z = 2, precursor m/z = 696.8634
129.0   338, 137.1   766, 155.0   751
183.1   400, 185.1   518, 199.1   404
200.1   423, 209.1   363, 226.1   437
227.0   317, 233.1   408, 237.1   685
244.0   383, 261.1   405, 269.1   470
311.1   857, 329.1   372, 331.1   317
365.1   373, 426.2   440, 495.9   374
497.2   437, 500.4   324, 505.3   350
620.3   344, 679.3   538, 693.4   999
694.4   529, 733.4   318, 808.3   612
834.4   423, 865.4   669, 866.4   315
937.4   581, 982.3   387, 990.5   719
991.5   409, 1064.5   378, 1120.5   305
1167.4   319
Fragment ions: [(155.0, "y(1) +K(+8.01)"), (426.2, "y(4) +SAI"), (497.2, "y(5) +A"), (693.4, "y(7) +PV"), (808.3, "y(8) +D"), (865.4, "y(9) +G"), (1064.5, "y(11) +AQ"), (329.1, "b(3) +EAQ"), (137.1, "y(1)-H2O"), (694.4, "y(7) isotope"), (866.4, "y(9) isotope")]
Leading candidate: EAQAQGDPVASAIK(+8.01)
ID confidence: 0.98
Not ruled out: none found
Molecular formula: C52[13C]6H97N15[15N]2O22
Calculated monoisotopic mass: 1391.7136 Da
Precursor error: -1.0 ppm
Intensity explained: 33%
Cleavages seen: 7 of 13
Source protein: Ribosome quality control complex subunit NEMF (NEMF, O60524)
Residues whose order the peaks leave open: E1-Q3, A4-Q5, P8-V9, S11-I13

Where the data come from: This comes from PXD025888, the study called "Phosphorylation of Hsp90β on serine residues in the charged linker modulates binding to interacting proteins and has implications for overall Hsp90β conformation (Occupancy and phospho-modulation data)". Organism of origin: Homo sapiens. Data acquired on Orbitrap Fusion. The fragment scans are low resolution (about ±0.5 m/z).